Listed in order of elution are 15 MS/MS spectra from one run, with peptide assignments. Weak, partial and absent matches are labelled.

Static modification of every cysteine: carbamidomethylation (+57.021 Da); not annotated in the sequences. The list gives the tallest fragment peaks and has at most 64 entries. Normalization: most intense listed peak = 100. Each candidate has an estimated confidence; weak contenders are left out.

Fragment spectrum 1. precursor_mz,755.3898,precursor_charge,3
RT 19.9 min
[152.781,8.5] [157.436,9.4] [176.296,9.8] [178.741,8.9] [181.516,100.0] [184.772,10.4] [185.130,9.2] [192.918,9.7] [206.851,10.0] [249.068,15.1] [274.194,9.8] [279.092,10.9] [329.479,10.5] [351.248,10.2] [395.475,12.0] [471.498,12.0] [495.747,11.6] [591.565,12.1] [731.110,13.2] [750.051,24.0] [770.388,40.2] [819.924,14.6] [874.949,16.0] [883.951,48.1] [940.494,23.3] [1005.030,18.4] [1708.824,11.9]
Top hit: AGQQLQVENRPITNHGVSGMK
How sure: possible, 60%
Neutral mass: 2263.148 Da
Peak labels: 770.388 (y14++), 819.924 (y15++), 883.951 (y16++), 940.494 (y17++), 874.949 (y16-H2O++)

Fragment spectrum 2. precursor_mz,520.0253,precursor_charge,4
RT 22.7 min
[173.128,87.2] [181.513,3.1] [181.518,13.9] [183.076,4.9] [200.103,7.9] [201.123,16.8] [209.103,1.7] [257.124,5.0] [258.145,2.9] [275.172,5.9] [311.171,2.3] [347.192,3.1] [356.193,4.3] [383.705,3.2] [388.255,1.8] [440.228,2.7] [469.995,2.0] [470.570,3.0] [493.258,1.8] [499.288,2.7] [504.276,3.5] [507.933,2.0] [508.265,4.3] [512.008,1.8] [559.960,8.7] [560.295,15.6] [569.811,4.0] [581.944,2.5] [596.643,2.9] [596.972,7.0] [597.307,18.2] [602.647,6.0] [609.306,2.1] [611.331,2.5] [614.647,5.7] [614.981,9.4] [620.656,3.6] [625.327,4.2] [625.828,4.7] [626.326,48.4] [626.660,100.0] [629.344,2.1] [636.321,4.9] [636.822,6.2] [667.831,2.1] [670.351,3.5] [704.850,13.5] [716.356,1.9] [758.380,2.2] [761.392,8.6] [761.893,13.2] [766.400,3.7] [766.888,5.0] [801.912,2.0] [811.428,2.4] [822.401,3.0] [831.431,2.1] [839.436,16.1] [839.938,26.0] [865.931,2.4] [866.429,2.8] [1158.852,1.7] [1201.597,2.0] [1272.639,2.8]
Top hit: SIAQGVLHASQGDRNPVAEK
How sure: probable, 90%
Source protein: Intraflagellar transport protein 172 (IFT172, Q5DM57) | Position in protein: 1495-1514 | Organism: Chlamydomonas reinhardtii | Neutral mass: 2076.072 Da
Peak labels: 347.192 (y3), 493.258 (y9++), 636.321 (y12++), 704.850 (y13++), 761.392 (y14++), 507.933 (y14+++), 839.436 (y16++), 559.960 (y16+++), 602.647 (y17+++), 626.326 (y18+++), 469.995 (y18++++), 201.123 (b2), 258.145 (y2-H2O), 173.128 (a2), 257.124 (int AQG), 311.171 (int NPV), 356.193 (int AQGV), 560.295 (y16+++ isotope), 626.660 (y18+++ isotope), 636.822 (y12++ isotope), 761.893 (y14++ isotope), 839.938 (y16++ isotope)

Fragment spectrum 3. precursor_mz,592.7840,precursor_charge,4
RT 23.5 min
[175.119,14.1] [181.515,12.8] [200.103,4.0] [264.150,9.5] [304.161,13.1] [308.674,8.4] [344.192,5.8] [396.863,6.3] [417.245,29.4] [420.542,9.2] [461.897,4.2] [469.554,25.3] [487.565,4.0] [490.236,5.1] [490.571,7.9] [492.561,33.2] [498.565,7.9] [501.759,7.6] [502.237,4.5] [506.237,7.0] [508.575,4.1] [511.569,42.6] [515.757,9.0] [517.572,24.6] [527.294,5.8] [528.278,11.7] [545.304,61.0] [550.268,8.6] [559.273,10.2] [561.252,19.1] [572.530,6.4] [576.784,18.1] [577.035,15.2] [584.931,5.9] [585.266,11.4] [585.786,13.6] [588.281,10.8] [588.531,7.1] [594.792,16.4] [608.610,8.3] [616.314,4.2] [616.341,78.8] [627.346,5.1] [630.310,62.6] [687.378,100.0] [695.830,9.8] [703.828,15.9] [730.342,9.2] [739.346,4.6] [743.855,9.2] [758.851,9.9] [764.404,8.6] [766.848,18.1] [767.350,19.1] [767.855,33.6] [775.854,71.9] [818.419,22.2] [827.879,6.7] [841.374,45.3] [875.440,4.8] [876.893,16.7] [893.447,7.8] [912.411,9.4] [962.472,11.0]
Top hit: LREVEHEHSAAM[+15.9949]SGMAAQLER
How sure: confident, 99%
Source protein: Uncharacterized protein (CHLRE_09g387912v5, A0A2K3DDV8) | Position in protein: 196-216 | Organism: Chlamydomonas reinhardtii | Neutral mass: 2367.107 Da
Peak labels: 175.119 (y1), 304.161 (y2), 417.245 (y3), 545.304 (y4), 616.341 (y5), 308.674 (y5++), 687.378 (y6), 344.192 (y6++), 818.419 (y7), 875.440 (y8), 962.472 (y9), 492.561 (y14+++), 627.346 (b5), 764.404 (b6), 893.447 (b7), 515.757 (b8++), 559.273 (b9++), 594.792 (b10++), 396.863 (b10+++), 630.310 (b11++), 420.542 (b11+++), 703.828 (b12++), 469.554 (b12+++), 498.565 (b13+++), 775.854 (b14++), 517.572 (b14+++), 841.374 (b15++), 561.252 (b15+++), 876.893 (b16++), 584.931 (b16+++), 912.411 (b17++), 608.610 (b17+++), 527.294 (y4-H2O), 528.278 (y4-NH3), 264.150 (y4-H2O++), 550.268 (b9-H2O++), 585.786 (b10-H2O++), 766.848 (b14-H2O++), 576.784 (parent-CH4SO++++), 588.281 (parent-H2O++++), 588.531 (parent-NH3++++), 200.103 (int AQ), 577.035 (parent-CH4SO++++ isotope), 585.266 (b16+++ isotope), 767.350 (b14-H2O++ isotope), 767.855 (b14-H2O++ 2nd isotope)

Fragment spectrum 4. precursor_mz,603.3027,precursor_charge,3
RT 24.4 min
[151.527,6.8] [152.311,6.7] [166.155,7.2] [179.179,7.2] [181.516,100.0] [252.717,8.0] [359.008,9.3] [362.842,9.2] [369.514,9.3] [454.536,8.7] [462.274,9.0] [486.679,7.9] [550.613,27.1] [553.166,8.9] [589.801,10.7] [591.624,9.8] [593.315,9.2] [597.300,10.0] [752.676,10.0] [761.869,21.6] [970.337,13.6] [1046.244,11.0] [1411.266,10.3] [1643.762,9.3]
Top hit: SAKDVEKEQEAMLMAK
How sure: possible, 60%
Neutral mass: 1806.886 Da
Peak labels: 462.274 (y4), 593.315 (y5), 589.801 (y10++), 550.613 (y14+++), 1643.762 (b15-H2O), 597.300 (parent-H2O+++)

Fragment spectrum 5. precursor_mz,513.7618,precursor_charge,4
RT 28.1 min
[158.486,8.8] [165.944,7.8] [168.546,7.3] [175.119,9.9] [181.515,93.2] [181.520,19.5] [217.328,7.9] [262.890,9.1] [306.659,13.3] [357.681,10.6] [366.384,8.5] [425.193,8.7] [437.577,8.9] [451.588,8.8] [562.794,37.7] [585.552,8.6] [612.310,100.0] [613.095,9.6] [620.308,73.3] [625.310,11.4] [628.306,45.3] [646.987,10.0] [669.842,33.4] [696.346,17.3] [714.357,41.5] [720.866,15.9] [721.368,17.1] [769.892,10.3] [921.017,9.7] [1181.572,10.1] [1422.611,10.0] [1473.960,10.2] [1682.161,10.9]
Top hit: LGHFTSAVDQRLDPPNER
How sure: probable, 90%
Source protein: Protein kinase domain-containing protein (CHLRE_10g434500v5, A0A2K3DA31) | Position in protein: 489-506 | Organism: Chlamydomonas reinhardtii | Neutral mass: 2051.018 Da
Peak labels: 175.119 (y1), 612.310 (y5), 306.659 (y5++), 562.794 (y9++), 620.308 (y10++), 669.842 (y11++), 646.987 (y17+++), 714.357 (b7), 357.681 (b7++), 720.866 (b13++), 625.310 (b6-H2O), 696.346 (b7-H2O), 721.368 (b13++ isotope)

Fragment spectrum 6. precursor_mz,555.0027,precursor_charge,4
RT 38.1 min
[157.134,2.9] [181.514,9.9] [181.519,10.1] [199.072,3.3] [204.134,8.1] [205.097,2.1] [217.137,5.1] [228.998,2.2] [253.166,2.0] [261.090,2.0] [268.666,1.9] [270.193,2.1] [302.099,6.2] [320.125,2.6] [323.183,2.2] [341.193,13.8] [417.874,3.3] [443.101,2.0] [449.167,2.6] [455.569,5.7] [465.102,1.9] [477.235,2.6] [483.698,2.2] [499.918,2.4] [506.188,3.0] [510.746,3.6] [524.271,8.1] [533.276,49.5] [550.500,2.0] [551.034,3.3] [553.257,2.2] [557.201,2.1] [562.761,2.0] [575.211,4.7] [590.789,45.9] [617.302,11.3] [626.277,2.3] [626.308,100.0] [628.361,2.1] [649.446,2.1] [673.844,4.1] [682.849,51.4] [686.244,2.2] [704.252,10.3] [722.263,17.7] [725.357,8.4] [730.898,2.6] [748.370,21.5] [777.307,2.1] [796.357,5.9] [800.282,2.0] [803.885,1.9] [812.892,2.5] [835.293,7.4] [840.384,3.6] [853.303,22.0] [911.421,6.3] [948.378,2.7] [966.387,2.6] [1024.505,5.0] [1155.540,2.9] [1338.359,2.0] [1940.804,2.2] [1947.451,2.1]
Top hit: FGDEGSEMLADIRPNEDHGK
How sure: confident, 99%
Neutral mass: 2215.982 Da
Peak labels: 204.134 (y2), 341.193 (y3), 796.357 (y7), 533.276 (y9++), 590.789 (y10++), 626.308 (y11++), 417.874 (y11+++), 682.849 (y12++), 455.569 (y12+++), 748.370 (y13++), 812.892 (y14++), 205.097 (b2), 320.125 (b3), 449.167 (b4), 506.188 (b5), 722.263 (b7), 853.303 (b8), 966.387 (b9), 323.183 (y3-H2O), 524.271 (y9-H2O++), 617.302 (y11-H2O++), 673.844 (y12-H2O++), 803.885 (y14-H2O++), 575.211 (b6-H2O), 704.252 (b7-H2O), 835.293 (b8-H2O), 948.378 (b9-H2O), 550.500 (parent-H2O++++), 261.090 (int EM), 270.193 (int IR), 302.099 (int GDE)

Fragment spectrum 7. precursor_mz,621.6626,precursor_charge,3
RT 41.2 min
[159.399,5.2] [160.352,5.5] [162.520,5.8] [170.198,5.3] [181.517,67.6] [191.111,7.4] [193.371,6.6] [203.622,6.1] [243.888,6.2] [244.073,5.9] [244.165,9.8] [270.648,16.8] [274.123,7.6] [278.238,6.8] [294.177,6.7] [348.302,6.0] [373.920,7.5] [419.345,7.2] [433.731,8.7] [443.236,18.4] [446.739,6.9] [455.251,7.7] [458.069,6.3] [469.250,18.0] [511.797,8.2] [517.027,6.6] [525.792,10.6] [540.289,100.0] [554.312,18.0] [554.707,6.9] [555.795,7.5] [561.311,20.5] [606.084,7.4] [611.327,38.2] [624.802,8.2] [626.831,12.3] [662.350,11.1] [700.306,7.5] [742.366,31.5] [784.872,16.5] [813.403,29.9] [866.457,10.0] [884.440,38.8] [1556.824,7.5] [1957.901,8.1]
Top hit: HIKDMQLLAAMAPPGGGR
How sure: probable, 90%
Source protein: Dynein-1-beta heavy chain, flagellar inner arm I1 complex (DHC10, Q9MBF8) | Position in protein: 2602-2619 | Organism: Chlamydomonas reinhardtii | Neutral mass: 1861.966 Da
Peak labels: 443.236 (y5), 540.289 (y6), 270.648 (y6++), 611.327 (y7), 742.366 (y8), 813.403 (y9), 884.440 (y10), 866.457 (b7), 433.731 (b7++), 525.792 (b9++), 561.311 (b10++), 626.831 (b11++), 662.350 (b12++), 274.123 (int AAM)

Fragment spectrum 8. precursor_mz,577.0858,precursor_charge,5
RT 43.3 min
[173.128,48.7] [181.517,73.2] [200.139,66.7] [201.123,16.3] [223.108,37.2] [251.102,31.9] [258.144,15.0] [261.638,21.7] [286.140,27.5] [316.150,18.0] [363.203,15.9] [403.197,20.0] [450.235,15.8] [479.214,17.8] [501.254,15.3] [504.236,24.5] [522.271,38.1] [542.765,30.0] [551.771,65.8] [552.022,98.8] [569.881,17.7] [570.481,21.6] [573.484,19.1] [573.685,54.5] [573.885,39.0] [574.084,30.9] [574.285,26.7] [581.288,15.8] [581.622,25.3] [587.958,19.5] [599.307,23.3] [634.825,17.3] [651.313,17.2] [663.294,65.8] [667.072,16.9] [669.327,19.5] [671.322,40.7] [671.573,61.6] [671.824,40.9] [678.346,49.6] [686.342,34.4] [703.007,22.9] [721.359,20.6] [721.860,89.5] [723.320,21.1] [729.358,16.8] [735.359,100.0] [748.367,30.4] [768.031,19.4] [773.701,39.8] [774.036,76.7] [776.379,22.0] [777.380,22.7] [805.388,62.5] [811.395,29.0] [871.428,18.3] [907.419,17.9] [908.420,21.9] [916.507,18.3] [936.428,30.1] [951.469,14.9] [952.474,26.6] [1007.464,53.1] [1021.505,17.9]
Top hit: AKYSIDPTTYHFVTHLAMGPESCKK
How sure: confident, 99%
Neutral mass: 2880.393 Da
Peak labels: 522.271 (y4), 261.638 (y4++), 651.313 (y5), 748.367 (y6), 805.388 (y7), 403.197 (y7++), 936.428 (y8), 1007.464 (y9), 504.236 (y9++), 871.428 (y15++), 581.288 (y15+++), 669.327 (y17+++), 703.007 (y18+++), 735.359 (y19+++), 773.701 (y20+++), 811.395 (y21+++), 200.139 (b2), 363.203 (b3), 450.235 (b4), 678.346 (b6), 587.958 (b15+++), 551.771 (y10-H2O++), 671.322 (y12-NH3++), 573.484 (parent-H2O^5), 573.685 (parent-NH3^5), 173.128 (int SI-CO), 201.123 (int SI), 223.108 (int YS-CO), 251.102 (int YS), 316.150 (int SID), 479.214 (int YSID), 573.885 (parent-NH3^5 isotope), 574.084 (parent-NH3^5 2nd isotope), 574.285 (parent-NH3^5 3rd isotope), 581.622 (y15+++ isotope), 671.824 (y12-NH3++ isotope), 774.036 (y20+++ isotope)

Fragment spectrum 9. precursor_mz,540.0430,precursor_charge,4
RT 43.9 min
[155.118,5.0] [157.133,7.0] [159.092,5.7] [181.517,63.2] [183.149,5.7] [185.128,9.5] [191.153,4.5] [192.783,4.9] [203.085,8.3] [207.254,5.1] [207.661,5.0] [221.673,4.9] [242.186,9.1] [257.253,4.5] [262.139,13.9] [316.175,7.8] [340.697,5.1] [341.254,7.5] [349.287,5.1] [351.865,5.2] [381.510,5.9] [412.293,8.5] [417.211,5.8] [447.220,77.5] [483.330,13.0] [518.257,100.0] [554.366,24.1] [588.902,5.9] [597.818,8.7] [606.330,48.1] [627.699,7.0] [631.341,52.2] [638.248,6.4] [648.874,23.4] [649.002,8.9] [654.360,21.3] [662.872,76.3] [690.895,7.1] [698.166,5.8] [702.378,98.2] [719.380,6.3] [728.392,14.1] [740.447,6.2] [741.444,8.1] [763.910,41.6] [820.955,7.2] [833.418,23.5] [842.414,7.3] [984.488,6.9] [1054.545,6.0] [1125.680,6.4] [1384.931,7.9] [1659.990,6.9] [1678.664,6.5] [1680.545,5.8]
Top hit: KIVAAAWNKDNIMALAGQDK
How sure: confident, 99%
Source protein: Intraflagellar transport protein 144 (IFT144, A9XPA7) | Position in protein: 152-171 | Organism: Chlamydomonas reinhardtii | Neutral mass: 2156.143 Da
Peak labels: 262.139 (y2), 447.220 (y4), 518.257 (y5), 631.341 (y6), 316.175 (y6++), 702.378 (y7), 833.418 (y8), 417.211 (y8++), 242.186 (b2), 341.254 (b3), 412.293 (b4), 483.330 (b5), 554.366 (b6), 740.447 (b7), 606.330 (b11++), 662.872 (b12++), 728.392 (b13++), 763.910 (b14++), 597.818 (b11-NH3++), 654.360 (b12-NH3++), 719.380 (b13-H2O++), 157.133 (int AL-CO), 185.128 (int AL), 203.085 (int MA), 159.092 (imm. W)

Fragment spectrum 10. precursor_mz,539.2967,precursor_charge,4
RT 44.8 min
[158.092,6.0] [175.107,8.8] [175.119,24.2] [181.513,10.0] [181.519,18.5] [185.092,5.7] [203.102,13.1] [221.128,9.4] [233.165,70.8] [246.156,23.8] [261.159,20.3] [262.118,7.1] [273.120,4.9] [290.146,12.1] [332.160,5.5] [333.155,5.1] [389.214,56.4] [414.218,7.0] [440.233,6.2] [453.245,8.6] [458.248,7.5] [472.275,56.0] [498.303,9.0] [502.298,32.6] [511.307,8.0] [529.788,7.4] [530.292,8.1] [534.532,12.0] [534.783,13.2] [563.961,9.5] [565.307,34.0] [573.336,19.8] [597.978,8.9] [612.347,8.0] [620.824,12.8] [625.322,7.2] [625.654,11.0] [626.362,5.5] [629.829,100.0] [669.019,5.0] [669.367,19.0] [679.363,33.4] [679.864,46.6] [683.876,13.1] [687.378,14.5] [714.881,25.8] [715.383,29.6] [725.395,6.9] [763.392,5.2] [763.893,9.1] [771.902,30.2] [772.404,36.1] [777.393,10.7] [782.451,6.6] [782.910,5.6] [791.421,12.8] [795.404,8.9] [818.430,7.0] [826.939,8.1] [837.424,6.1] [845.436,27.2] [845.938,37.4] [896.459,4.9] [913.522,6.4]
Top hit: DRLLNGLNKLNDTNALVDR
How sure: confident, 99%
Source protein: AAA+ ATPase domain-containing protein (CHLRE_14g627576v5, A0A2K3CYE9) | Position in protein: 2740-2758 | Organism: Chlamydomonas reinhardtii | Neutral mass: 2153.158 Da
Peak labels: 175.119 (y1), 290.146 (y2), 389.214 (y3), 502.298 (y4), 573.336 (y5), 687.378 (y6), 458.248 (y12+++), 498.303 (b4), 612.347 (b5), 669.367 (b6), 782.451 (b7), 626.362 (b11++), 683.876 (b12++), 791.421 (b14++), 826.939 (b15++), 158.092 (y1-NH3), 273.120 (y2-NH3), 440.233 (b8-NH3++), 725.395 (b13-H2O++), 782.910 (b14-NH3++), 818.430 (b15-NH3++)

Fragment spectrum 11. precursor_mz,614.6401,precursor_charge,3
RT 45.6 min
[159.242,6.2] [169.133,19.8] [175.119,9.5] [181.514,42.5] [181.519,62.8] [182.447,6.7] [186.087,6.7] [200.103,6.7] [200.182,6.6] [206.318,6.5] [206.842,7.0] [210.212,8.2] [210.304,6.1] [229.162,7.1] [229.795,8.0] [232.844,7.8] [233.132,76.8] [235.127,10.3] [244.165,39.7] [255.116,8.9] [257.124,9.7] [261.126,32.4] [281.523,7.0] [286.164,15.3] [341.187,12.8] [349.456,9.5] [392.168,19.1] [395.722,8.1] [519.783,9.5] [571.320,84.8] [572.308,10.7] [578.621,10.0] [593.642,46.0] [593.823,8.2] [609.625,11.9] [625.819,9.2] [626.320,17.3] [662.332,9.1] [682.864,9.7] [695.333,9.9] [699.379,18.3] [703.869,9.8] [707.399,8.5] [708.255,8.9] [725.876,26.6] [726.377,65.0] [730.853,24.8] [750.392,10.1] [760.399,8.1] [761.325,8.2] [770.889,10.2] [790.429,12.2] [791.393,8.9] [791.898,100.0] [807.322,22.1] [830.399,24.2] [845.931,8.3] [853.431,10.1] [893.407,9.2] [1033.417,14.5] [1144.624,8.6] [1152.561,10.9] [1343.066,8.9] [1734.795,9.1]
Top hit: M[+15.9949]LMSIVDM[+15.9949]VKDTTTPK
How sure: probable, 90%
Source protein: Fungal lipase-type domain-containing protein (CHLRE_09g390615v5, A0A2K3DE56) | Position in protein: 74-89 | Organism: Chlamydomonas reinhardtii | Neutral mass: 1840.898 Da
Peak labels: 244.165 (y2), 662.332 (y6), 790.429 (y7), 395.722 (y7++), 625.819 (y11++), 725.876 (y13++), 791.393 (y14++), 261.126 (b2), 392.168 (b3), 593.823 (y11-CH4SO++), 233.132 (a2)

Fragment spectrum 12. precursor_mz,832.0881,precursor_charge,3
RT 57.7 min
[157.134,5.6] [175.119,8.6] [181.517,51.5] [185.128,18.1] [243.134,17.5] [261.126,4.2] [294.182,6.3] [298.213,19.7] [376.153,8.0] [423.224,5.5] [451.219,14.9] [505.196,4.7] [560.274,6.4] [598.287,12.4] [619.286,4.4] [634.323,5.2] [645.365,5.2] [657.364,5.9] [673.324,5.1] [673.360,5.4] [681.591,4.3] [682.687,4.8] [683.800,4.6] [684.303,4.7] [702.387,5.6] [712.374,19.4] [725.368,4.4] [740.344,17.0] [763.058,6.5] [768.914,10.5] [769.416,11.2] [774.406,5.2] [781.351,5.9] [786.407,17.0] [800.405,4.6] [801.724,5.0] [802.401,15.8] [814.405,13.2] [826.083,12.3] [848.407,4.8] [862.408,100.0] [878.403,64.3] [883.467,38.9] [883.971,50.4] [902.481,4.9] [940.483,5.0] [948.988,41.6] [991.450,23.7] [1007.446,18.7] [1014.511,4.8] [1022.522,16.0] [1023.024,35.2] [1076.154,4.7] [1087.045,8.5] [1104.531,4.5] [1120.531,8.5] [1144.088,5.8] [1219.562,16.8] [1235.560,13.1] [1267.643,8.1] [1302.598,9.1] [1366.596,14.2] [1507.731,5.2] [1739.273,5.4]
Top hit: [-17.0265]-QPLEFMTQIRPHTETTNQALR
How sure: probable, 90%
Source protein: Uncharacterized protein (CHLRE_02g144450v5, A8J0T8) | Position in protein: 115-135 | Organism: Chlamydomonas reinhardtii | Neutral mass: 2493.242 Da
Peak labels: 175.119 (y1), 702.387 (y6), 1267.643 (y11), 634.323 (y11++), 712.374 (y12++), 768.914 (y13++), 883.467 (y15++), 948.988 (y16++), 1022.522 (y17++), 1087.045 (y18++), 451.219 (b4), 598.287 (b5), 786.407 (y7-NH3), 940.483 (y16-NH3++), 294.182 (a3), 423.224 (a4), 826.083 (parent-H2O+++), 769.416 (y13++ isotope), 883.971 (y15++ isotope), 1023.024 (y17++ isotope)

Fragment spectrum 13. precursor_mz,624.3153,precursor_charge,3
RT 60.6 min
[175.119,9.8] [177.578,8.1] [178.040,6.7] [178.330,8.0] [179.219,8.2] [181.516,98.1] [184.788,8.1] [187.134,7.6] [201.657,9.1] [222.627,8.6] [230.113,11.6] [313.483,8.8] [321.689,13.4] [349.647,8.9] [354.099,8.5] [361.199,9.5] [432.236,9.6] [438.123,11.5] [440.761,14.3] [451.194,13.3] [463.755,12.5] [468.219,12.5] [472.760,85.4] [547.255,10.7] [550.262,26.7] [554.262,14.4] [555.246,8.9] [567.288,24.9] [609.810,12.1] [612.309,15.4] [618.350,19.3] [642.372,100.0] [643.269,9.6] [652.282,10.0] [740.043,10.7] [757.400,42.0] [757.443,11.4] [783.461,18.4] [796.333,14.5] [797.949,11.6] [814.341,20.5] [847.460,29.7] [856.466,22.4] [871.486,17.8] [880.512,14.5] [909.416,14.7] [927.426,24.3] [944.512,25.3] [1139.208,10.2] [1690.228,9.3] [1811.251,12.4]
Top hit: GGNPAAVSMTQVDPIAWR via the M+1 peak
How sure: probable, 90%
Neutral mass: 1869.924 Da (M+1 peak)
Peak labels: 175.119 (y1), 361.199 (y2), 432.236 (y3), 642.372 (y5), 321.689 (y5++), 757.400 (y6), 856.466 (y7), 468.219 (b6), 567.288 (b7), 451.194 (b6-NH3), 550.262 (b7-NH3)

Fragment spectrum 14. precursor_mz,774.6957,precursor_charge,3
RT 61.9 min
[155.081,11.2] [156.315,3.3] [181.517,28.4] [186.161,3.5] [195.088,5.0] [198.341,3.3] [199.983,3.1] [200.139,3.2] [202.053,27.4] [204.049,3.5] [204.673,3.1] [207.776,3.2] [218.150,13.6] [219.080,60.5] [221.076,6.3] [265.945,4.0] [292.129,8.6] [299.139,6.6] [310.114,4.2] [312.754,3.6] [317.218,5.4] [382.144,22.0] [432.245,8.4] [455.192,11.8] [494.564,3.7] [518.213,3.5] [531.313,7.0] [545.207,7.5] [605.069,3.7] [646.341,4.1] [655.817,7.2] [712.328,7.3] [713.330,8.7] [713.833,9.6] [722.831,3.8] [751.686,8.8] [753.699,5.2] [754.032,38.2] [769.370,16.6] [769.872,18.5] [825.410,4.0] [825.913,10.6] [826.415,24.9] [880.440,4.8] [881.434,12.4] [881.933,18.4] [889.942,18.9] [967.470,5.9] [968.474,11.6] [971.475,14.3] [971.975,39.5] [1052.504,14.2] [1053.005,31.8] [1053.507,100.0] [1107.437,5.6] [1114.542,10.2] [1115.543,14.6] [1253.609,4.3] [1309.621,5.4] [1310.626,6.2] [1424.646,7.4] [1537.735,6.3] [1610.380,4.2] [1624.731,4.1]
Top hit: AM[+15.9949]YYQIIDGHFSSFDVDVAK
How sure: confident, 99%
Neutral mass: 2321.065 Da
Peak labels: 218.150 (y2), 317.218 (y3), 432.245 (y4), 531.313 (y5), 646.341 (y6), 880.440 (y8), 967.470 (y9), 1114.542 (y10), 712.328 (y13++), 825.410 (y15++), 1052.504 (y18++), 219.080 (b2), 382.144 (b3), 545.207 (b4), 200.139 (y2-H2O), 155.081 (b2-CH4SO), 310.114 (int DGH), 455.192 (int YYQ), 1053.005 (y18++ isotope)

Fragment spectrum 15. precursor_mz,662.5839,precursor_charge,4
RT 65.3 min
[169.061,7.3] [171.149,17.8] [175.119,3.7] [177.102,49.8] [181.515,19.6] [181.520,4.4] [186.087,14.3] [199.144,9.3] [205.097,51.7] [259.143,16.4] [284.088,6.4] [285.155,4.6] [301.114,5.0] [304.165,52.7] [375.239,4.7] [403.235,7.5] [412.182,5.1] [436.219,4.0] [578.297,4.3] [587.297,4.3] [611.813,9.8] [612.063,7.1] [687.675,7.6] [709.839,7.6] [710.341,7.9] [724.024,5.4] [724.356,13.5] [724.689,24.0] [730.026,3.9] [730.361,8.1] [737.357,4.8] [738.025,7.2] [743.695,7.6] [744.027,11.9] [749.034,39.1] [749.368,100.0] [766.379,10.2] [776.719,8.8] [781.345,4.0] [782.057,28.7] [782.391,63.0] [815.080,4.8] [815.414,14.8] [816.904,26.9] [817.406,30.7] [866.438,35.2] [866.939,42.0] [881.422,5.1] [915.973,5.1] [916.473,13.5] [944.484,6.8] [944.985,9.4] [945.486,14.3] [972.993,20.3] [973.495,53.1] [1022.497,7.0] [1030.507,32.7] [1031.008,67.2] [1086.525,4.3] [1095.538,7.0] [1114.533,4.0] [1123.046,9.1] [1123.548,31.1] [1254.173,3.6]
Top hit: GFVVGQDGGVVTIFERDEKEFYR
How sure: confident, 99%
Source protein: Uncharacterized protein (CHLRE_04g217914v5, A0A2K3DTF4) | Position in protein: 257-279 | Organism: Chlamydomonas reinhardtii | Neutral mass: 2646.306 Da
Peak labels: 175.119 (y1), 436.219 (y6++), 709.839 (y10++), 766.379 (y11++), 816.904 (y12++), 866.438 (y13++), 915.973 (y14++), 944.484 (y15++), 972.993 (y16++), 1030.507 (y17++), 730.026 (y18+++), 1123.046 (y19++), 749.034 (y19+++), 782.057 (y20+++), 815.080 (y21+++), 205.097 (b2), 304.165 (b3), 403.235 (b4), 1114.533 (y19-NH3++), 177.102 (a2), 375.239 (a4), 285.155 (int VGQ), 301.114 (int GQD), 710.341 (y10++ isotope), 730.361 (y18+++ isotope), 749.368 (y19+++ isotope), 782.391 (y20+++ isotope), 817.406 (y12++ isotope), 866.939 (y13++ isotope), 944.985 (y15++ isotope), 945.486 (y15++ 2nd isotope), 1031.008 (y17++ isotope)

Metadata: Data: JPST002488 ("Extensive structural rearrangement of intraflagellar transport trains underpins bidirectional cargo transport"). Organism: Chlamydomonas reinhardtii. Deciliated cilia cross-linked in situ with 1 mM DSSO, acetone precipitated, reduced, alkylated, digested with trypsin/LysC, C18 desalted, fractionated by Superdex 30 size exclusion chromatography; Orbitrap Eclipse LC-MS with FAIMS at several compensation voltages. Recorded for this sample: strain: CC-4422 (dhc1b-3, mt+); genotype: dhc1b-3 temperature-sensitive dynein-2 heavy chain mutant; material: cilia; treatment: 34 °C for 10 hours, in situ DSSO cross-linking; medium: Tris-acetate-phosphate (TAP); extract: DSSO cross-linked peptides, size exclusion chromatography fraction; fraction: SEC C4. Digestion of the proteins employed trypsin. Recorded on Orbitrap Eclipse.